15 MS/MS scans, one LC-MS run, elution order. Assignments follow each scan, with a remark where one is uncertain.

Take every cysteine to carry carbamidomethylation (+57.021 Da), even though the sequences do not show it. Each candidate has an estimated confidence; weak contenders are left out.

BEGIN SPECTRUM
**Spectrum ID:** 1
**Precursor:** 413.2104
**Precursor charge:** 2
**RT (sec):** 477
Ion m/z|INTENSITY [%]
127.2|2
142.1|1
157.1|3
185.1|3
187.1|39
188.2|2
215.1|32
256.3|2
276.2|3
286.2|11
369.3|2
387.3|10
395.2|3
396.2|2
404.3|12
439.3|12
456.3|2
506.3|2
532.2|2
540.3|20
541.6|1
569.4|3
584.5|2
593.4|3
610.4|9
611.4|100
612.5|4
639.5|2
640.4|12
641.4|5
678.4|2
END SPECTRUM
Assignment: DVATYTR
Posterior probability: 98%
Next best: n/a
Elemental formula: C35H56N10O13; Theoretical neutral mass: 824.4028 Da; Share of listed intensity explained: 82%; Precursor neutral mass: 824.406 Da
Peak assignments:
y1-H2O	157.1
a2	187.1
b2	215.1
y2	276.2
b3	286.2
b4-H2O	369.3
b4	387.3
precursor-H2O++	404.3
y3	439.3
b5-H2O	532.2
y4	540.3
y5-H2O	593.4
y5	611.4
y5 M+1	612.5

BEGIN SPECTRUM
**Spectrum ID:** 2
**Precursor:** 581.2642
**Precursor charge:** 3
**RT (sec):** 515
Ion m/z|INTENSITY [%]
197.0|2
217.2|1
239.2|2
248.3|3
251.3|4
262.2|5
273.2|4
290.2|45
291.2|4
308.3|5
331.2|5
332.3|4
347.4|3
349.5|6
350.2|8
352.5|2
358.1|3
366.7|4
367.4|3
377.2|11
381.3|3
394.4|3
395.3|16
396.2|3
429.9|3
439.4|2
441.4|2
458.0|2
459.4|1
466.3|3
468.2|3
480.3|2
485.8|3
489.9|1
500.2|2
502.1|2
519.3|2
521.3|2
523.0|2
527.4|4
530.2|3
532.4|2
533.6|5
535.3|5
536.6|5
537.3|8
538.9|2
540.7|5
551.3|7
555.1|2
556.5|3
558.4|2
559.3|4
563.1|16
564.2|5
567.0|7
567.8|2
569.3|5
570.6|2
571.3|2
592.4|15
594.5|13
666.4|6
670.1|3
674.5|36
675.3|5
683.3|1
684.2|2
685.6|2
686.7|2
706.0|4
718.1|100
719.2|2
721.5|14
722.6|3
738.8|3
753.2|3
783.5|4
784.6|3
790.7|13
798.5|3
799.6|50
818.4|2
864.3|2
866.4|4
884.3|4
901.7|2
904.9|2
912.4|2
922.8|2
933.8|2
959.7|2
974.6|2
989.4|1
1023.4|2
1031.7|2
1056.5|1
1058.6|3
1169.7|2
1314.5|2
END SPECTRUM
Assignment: unknown
Precursor neutral mass: 1740.771 Da

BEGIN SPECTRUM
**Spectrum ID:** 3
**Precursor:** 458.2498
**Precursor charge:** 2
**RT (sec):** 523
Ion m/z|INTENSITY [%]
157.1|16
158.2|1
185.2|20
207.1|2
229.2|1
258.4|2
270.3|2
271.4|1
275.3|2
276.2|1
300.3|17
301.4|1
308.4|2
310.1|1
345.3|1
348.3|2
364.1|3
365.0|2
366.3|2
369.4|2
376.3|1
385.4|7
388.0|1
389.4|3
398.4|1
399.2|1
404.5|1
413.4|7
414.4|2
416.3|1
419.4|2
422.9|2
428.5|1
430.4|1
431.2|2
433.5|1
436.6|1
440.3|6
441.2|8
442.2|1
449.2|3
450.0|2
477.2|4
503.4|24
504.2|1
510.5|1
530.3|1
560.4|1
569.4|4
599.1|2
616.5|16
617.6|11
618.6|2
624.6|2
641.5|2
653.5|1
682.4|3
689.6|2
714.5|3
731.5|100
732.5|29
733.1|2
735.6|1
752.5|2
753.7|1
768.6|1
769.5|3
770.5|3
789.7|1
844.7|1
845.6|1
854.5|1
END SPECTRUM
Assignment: ALDINNQK
Posterior probability: 99%
Next best: n/a
Elemental formula: C38H66N12O14; Theoretical neutral mass: 914.4821 Da; Share of listed intensity explained: 65%; Precursor neutral mass: 914.485 Da
Peak assignments:
b2	185.2
y2-NH3	258.4
b3	300.3
a4	385.4
y3	389.4
b4	413.4
b4 M+1	414.4
y4	503.4
y5	616.5
b6	641.5
y6-NH3	714.5
y6	731.5
y6 M+1	732.5
b7-NH3	752.5
b7	769.5

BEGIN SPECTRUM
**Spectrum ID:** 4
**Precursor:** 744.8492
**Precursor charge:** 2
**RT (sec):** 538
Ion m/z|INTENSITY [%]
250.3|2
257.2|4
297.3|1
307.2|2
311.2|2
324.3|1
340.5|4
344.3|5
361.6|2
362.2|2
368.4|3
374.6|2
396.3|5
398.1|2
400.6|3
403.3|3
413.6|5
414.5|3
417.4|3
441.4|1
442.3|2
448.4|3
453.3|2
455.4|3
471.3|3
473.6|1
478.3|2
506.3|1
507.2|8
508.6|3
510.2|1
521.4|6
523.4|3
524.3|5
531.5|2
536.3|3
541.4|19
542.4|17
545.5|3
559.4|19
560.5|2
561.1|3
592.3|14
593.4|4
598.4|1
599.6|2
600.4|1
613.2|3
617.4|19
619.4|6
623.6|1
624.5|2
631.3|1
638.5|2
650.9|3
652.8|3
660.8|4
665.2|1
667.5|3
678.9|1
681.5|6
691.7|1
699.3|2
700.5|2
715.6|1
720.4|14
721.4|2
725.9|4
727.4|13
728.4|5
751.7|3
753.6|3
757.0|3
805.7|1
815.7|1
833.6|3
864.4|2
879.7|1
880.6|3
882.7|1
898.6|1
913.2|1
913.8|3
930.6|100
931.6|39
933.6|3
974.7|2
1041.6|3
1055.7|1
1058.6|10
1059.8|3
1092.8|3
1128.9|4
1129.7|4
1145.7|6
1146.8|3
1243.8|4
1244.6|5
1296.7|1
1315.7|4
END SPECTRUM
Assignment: SGAQSQPLGAACDAR
Posterior probability: 99%
Next best: n/a
Elemental formula: C58H97N21O23S; Theoretical neutral mass: 1487.6787 Da; Share of listed intensity explained: 51%; Precursor neutral mass: 1487.684 Da
Peak assignments:
a5	403.3
y8++	417.4
y4	521.4
b6-H2O	541.4
b6	559.4
b6 M+1	560.5
y5	592.3
y5 M+1	593.4
b7-H2O	638.5
y7	720.4
y7 M+1	721.4
y8	833.6
b10-NH3	880.6
y9	930.6
y9 M+1	931.6
y10-NH3	1041.6
y10	1058.6
y10 M+1	1059.8
y11	1145.7
y11 M+1	1146.8
b13	1243.8

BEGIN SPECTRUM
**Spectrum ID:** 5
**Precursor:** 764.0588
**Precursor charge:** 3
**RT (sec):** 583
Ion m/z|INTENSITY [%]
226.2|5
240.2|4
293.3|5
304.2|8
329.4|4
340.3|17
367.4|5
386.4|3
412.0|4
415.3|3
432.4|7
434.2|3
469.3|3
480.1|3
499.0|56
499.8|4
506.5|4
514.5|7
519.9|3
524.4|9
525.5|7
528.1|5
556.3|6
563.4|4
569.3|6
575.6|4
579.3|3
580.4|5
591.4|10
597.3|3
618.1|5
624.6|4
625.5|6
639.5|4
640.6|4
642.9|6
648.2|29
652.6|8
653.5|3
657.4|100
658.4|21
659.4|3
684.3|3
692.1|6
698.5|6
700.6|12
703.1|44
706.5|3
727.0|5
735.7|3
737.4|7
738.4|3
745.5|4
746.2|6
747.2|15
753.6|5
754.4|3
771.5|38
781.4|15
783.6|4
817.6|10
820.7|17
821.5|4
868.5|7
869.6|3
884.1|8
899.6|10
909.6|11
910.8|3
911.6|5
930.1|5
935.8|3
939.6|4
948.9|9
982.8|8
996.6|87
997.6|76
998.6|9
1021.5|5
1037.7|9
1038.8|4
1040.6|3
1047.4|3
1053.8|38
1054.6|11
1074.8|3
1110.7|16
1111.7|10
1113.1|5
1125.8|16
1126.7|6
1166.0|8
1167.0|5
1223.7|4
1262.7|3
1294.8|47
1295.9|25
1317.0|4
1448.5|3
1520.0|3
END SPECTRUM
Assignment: IAPLEQEKQQEPQNPQQER
Posterior probability: 99%
Next best: n/a
Elemental formula: C96H156N30O35; Theoretical neutral mass: 2289.1349 Da; Share of listed intensity explained: 58%; Precursor neutral mass: 2289.155 Da
Peak assignments:
y2	304.2
y3-NH3	415.3
y3	432.4
y8++	499.0
b5-H2O	506.5
b5	524.4
y9++	563.4
b11++	648.2
b6	652.6
b6 M+1	653.5
y5	657.4
y5 M+1	658.4
y17+++	703.1
y6	771.5
b7	781.4
b14++	817.6
y14++	884.1
y7	899.6
b8	909.6
b8 M+1	910.8
b16++	930.1
y15++	948.9
y8	996.6
b9	1037.7
b9 M+1	1038.8
y17++	1053.8
y9	1125.8
y9 M+1	1126.7
b11	1294.8
b11 M+1	1295.9
b13	1520.0

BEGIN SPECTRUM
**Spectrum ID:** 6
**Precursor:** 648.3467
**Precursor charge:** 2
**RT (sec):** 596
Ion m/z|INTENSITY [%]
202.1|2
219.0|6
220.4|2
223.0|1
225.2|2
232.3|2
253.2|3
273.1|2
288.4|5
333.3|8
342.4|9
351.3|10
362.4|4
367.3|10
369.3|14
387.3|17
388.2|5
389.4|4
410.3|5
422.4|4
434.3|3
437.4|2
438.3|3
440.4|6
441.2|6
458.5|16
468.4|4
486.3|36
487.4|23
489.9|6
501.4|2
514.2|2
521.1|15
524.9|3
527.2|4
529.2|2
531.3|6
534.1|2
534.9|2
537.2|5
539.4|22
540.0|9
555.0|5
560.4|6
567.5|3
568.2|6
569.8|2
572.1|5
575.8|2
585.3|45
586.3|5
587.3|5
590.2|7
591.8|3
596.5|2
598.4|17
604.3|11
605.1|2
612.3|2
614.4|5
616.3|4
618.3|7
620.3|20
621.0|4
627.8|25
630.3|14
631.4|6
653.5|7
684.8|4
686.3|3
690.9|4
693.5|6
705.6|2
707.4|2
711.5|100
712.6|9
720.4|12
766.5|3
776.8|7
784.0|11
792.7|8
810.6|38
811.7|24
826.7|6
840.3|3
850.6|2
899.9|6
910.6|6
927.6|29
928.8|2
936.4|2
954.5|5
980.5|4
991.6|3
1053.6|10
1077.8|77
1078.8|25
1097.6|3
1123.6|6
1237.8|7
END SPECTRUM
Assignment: AM[+15.9949]PAVVPSSAPPR
Posterior probability: 99%
Next best: n/a
Elemental formula: C56H94N16O17S; Theoretical neutral mass: 1294.6704 Da; Share of listed intensity explained: 53%; From protein: Ras GTPase-activating protein-binding protein 2 (A0A8R2QW20); Precursor neutral mass: 1294.679 Da
Peak assignments:
y3-H2O	351.3
y3	369.3
b4	387.3
b4 M+1	388.2
y4-H2O	422.4
y4	440.4
a5	458.5
b5-H2O	468.4
b5	486.3
y11++	539.4
b6	585.3
b6 M+1	586.3
y6-H2O	596.5
y6	614.4
y7-H2O	693.5
y7	711.5
y7 M+1	712.6
y8	810.6
y8 M+1	811.7
b10	927.6
b10 M+1	928.8
y11	1077.8
y11 M+1	1078.8

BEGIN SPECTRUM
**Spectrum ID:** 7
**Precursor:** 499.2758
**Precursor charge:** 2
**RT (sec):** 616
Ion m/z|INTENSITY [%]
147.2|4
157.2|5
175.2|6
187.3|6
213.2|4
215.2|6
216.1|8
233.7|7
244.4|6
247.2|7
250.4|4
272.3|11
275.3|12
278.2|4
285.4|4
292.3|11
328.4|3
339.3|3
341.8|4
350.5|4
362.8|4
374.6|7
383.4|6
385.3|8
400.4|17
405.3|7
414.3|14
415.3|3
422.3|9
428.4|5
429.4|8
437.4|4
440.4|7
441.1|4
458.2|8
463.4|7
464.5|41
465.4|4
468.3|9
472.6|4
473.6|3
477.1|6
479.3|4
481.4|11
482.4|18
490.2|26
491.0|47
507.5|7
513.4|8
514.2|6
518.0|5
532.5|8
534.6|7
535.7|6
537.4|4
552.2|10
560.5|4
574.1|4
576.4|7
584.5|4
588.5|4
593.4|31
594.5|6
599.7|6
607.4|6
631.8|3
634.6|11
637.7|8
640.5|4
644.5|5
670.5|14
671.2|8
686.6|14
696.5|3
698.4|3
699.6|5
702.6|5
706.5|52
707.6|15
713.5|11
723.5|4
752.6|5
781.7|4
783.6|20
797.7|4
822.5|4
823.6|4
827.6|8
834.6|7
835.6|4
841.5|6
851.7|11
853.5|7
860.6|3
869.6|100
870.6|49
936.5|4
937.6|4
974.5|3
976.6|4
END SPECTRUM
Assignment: KYIESVMK
Posterior probability: 55%
Next best: n/a
Precursor neutral mass: 996.537 Da
Peak assignments:
y1	147.2
b2-NH3	275.3
y2	278.2
b2	292.3
b3	405.3
y4	464.5
y4 M+1	465.4
y5-NH3	576.4
y5	593.4
y5 M+1	594.5
b6-H2O	702.6
y6	706.5
y6 M+1	707.6
b7-NH3	834.6
b7-NH3 M+1	835.6
b7	851.7
y7	869.6
y7 M+1	870.6

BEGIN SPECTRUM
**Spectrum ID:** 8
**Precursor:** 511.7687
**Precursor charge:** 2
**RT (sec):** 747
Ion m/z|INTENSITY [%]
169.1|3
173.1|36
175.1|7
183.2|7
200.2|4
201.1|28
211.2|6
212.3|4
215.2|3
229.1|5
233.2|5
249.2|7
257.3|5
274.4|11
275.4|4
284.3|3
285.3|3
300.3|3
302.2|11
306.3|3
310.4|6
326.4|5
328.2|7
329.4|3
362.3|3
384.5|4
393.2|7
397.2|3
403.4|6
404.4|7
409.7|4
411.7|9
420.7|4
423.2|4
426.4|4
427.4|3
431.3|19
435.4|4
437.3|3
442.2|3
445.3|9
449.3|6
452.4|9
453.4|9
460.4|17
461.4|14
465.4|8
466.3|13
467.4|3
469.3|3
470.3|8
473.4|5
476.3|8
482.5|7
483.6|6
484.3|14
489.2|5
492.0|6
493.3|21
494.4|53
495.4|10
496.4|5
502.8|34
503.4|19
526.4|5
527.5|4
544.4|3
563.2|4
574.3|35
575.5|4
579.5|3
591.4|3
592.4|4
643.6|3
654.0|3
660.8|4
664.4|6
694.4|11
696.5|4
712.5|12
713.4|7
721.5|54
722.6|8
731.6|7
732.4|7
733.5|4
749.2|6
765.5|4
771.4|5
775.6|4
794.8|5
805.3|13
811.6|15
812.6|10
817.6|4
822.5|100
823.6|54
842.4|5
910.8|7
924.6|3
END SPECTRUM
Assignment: SLTFNGEVR
Posterior probability: 99%
Next best: n/a
Elemental formula: C44H71N13O15; Theoretical neutral mass: 1021.5193 Da; Share of listed intensity explained: 46%; Precursor neutral mass: 1021.523 Da
Peak assignments:
a2	173.1
y1	175.1
b2-H2O	183.2
b2	201.1
y2-NH3	257.3
y2	274.4
b3-H2O	284.3
b3	302.2
y7++	411.7
b4-H2O	431.3
b4	449.3
y4	460.4
precursor-H2O++	502.8
y5	574.3
y5 M+1	575.5
y6	721.5
y6 M+1	722.6
b7-NH3	732.4
b7-NH3 M+1	733.5
y7	822.5
y7 M+1	823.6

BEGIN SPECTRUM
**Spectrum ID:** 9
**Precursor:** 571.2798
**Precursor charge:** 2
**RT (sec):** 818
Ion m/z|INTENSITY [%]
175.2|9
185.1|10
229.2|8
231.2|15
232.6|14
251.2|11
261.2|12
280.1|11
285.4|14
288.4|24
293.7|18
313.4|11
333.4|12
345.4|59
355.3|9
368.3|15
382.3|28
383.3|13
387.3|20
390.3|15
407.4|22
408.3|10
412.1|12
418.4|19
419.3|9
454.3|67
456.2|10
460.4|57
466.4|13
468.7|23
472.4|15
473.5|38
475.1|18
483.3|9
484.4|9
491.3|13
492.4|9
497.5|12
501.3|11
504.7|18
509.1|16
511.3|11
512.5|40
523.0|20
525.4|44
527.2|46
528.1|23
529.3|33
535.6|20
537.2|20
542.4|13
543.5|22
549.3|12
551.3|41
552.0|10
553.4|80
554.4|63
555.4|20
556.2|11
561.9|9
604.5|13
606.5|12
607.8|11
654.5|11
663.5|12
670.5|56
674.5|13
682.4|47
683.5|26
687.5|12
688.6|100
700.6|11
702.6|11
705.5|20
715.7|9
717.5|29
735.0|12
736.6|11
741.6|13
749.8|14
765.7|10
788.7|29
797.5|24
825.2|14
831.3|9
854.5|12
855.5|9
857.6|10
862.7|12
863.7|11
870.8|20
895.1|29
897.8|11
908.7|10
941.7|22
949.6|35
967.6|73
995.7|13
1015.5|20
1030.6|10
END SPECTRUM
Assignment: no confident match
Precursor neutral mass: 1140.545 Da

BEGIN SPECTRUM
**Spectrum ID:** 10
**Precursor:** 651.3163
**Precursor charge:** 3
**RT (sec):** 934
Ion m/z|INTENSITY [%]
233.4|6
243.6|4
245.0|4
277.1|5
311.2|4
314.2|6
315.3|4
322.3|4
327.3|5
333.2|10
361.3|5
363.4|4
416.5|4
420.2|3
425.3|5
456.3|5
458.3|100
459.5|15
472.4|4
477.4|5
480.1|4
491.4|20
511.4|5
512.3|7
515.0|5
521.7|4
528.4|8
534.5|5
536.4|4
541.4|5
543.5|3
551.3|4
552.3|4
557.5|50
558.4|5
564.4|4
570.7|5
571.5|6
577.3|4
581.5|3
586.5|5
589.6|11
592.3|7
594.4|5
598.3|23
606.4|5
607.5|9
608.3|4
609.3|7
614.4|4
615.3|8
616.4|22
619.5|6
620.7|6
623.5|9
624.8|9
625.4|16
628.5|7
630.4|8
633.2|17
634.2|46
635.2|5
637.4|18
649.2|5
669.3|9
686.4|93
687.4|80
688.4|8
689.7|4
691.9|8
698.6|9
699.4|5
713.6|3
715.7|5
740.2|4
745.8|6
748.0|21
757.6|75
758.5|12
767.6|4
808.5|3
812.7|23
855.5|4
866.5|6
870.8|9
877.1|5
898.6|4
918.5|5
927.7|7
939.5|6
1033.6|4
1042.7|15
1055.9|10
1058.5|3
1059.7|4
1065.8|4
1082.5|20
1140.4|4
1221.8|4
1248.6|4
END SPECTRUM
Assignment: EQHLESGGDELAEVPWR
Posterior probability: 90%
Next best: n/a
Elemental formula: C84H126N24O30; Theoretical neutral mass: 1950.9072 Da; Share of listed intensity explained: 48%; Precursor neutral mass: 1950.927 Da
Peak assignments:
y2	361.3
y3	458.3
y8-H2O++ or b4-NH3	491.4
y4	557.5
y4 M+1	558.4
y10++	586.5
b11-H2O++	589.6
b11++	598.3
b12-H2O++	624.8
b12++	634.2
b5	637.4
y5-NH3	669.3
y5	686.4
b13++	698.6
b14++	748.0
y6	757.6
y6 M+1	758.5
b10	1082.5
b12-H2O	1248.6

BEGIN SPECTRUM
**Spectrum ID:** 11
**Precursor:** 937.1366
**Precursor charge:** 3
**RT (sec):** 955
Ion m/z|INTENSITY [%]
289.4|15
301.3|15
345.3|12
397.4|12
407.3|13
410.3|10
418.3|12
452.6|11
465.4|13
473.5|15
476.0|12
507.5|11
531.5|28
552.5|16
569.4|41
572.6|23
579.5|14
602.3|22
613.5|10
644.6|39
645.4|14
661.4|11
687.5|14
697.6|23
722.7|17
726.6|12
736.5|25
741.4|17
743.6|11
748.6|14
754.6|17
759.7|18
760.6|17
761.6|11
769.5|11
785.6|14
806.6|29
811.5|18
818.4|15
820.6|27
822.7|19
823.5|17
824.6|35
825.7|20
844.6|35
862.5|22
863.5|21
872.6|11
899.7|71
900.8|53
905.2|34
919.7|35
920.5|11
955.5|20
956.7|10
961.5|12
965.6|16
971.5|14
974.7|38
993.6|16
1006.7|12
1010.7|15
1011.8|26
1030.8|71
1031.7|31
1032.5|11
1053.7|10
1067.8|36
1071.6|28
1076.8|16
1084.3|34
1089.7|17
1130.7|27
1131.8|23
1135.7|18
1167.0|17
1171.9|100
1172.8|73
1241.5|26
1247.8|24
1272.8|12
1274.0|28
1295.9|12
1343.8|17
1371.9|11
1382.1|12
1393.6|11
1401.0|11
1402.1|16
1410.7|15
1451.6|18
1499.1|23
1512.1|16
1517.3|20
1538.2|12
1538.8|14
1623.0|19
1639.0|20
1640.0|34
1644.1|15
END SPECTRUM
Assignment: SDKPDELNPAVQDQTPTTIDILENR
Posterior probability: 95%
Next best: n/a
Elemental formula: C118H193N33O46; Theoretical neutral mass: 2808.3777 Da; Share of listed intensity explained: 23%; Precursor neutral mass: 2808.388 Da
Peak assignments:
y2	289.4
y3	418.3
y4	531.5
y5	644.6
y6	759.7
b14++	769.5
b7	785.6
y14++	822.7
b8	899.7
b10	1067.8
y10	1171.9
y10 M+1	1172.8
y11	1272.8
y12	1401.0
b15	1639.0
y14	1644.1

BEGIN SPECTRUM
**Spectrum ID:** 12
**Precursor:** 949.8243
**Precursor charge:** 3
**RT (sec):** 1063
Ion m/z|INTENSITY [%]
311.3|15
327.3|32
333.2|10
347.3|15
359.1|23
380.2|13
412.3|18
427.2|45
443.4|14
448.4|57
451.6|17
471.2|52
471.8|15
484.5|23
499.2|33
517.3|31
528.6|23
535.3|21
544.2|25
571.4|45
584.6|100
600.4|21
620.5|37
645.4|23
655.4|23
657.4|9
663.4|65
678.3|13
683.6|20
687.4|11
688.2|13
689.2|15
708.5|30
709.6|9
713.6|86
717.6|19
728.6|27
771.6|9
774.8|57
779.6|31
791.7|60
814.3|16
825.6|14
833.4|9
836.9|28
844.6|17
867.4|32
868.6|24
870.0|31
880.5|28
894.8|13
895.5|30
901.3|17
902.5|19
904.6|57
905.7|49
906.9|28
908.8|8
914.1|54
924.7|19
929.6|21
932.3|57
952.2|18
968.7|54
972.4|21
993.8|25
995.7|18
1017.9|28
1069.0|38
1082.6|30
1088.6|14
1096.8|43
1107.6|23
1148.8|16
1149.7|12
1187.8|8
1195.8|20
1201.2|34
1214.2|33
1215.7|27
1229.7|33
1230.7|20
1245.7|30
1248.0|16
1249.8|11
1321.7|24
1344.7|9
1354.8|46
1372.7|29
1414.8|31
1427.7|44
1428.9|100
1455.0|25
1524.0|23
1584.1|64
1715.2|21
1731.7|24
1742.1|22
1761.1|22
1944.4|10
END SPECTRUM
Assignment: DELIIEGNSLEDVSSSAALIQQSTTVK
Posterior probability: 99%
Next best: n/a
Elemental formula: C120H203N31O48; Theoretical neutral mass: 2846.4397 Da; Share of listed intensity explained: 25%; From protein: Large ribosomal subunit protein uL6 (RpL9, Q5UAT1); Precursor neutral mass: 2846.451 Da
Peak assignments:
y3	347.3
y4	448.4
b4	471.2
y5	535.3
b5	584.6
y6-H2O	645.4
y6	663.4
b6	713.6
y7	791.7
b17++	880.5
y8	904.6
b19++	972.4
y9	1017.9
y10	1088.6
y24++	1245.7
b13	1427.7

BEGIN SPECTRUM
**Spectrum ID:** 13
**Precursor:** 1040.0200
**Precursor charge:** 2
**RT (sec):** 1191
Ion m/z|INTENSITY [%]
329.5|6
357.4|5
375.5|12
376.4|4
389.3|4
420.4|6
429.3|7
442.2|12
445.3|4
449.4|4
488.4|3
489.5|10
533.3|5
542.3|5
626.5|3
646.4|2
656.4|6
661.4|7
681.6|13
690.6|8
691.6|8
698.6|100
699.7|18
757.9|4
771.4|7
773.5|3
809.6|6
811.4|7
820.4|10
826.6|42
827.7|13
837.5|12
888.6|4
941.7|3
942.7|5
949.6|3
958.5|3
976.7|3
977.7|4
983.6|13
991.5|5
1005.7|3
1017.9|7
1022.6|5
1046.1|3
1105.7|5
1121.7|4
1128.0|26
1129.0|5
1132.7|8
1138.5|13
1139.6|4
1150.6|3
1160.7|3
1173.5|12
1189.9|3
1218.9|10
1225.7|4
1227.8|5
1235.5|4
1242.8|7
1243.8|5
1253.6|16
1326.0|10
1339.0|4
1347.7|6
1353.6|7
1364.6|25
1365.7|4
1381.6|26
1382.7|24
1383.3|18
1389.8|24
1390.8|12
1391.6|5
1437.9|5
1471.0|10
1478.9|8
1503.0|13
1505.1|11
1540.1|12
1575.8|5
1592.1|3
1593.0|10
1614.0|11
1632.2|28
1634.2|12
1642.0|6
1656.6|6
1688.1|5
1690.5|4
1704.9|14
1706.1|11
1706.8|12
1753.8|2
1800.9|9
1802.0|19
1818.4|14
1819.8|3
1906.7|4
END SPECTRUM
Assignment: NYGIEIM[+15.9949]DWDQPLLISR
Posterior probability: 99%
Next best: n/a
Elemental formula: C93H143N23O29S; Theoretical neutral mass: 2078.0143 Da; Share of listed intensity explained: 51%; Precursor neutral mass: 2078.025 Da
Peak assignments:
y3-H2O	357.4
y3	375.5
y3 M+1	376.4
a4	420.4
y4	488.4
y6-NH3	681.6
b6	690.6
y6	698.6
y6 M+1	699.7
b7-NH3	820.4
y7	826.6
y7 M+1	827.7
b7	837.5
y8	941.7
b9-NH3	1121.7
b9	1138.5
b9 M+1	1139.6
b10-H2O	1235.5
y10	1242.8
y10 M+1	1243.8
b10	1253.6
b11-NH3	1364.6
b11-NH3 M+1	1365.7
b11	1381.6
b11 M+1	1382.7
y11	1389.8
y11 M+1	1390.8
b12	1478.9
y12	1503.0
y13-H2O	1614.0
b14	1704.9
b15-NH3	1800.9
y15	1802.0

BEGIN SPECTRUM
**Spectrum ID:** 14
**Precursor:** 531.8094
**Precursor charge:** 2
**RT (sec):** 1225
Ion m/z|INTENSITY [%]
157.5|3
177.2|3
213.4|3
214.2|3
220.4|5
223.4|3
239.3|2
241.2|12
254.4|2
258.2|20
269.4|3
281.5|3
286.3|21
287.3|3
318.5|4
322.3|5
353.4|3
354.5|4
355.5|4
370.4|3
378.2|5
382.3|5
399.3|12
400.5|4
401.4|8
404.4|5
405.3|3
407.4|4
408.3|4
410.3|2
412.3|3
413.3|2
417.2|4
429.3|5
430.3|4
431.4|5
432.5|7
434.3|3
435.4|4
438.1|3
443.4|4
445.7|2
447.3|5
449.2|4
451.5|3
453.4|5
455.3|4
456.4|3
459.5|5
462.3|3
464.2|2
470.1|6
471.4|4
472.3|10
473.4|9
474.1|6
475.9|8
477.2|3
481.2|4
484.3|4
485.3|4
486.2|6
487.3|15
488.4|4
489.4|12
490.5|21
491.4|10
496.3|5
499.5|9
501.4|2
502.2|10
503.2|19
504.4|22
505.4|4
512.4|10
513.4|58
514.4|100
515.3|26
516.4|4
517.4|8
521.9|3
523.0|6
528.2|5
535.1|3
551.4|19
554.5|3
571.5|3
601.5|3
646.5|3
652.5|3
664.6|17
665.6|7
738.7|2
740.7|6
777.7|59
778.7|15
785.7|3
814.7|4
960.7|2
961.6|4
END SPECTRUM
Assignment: not identified
Precursor neutral mass: 1061.604 Da

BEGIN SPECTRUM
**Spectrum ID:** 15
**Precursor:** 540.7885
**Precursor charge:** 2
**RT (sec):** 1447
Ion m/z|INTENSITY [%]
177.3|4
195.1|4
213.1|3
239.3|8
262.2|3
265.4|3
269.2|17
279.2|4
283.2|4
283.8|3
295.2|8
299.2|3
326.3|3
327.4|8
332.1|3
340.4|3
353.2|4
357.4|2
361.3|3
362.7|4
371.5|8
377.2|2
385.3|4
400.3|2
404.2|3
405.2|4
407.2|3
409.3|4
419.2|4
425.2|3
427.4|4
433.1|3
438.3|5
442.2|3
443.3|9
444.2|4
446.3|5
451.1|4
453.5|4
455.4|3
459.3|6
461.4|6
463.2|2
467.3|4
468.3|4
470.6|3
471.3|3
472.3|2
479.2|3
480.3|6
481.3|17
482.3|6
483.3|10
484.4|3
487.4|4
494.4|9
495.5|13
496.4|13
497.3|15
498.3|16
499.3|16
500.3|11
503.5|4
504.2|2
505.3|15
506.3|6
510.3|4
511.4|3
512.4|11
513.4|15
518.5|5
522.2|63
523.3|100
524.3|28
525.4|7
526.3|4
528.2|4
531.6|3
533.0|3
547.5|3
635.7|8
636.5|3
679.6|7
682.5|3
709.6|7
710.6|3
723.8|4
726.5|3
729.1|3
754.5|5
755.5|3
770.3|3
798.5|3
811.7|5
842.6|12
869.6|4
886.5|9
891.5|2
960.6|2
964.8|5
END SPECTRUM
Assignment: unidentified
Precursor neutral mass: 1079.562 Da

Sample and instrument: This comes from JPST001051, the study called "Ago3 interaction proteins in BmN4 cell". Sample: Bombyx mori. Sample details: strain: BmN4; material: cell lysate; extract: anti-Ago3 immunoprecipitate. For digestion, trypsin was used. Tandem mass spectra were obtained on LTQ Orbitrap Velos by means of CID fragmentation. Fragment masses are of low resolution, good to about 0.5 m/z.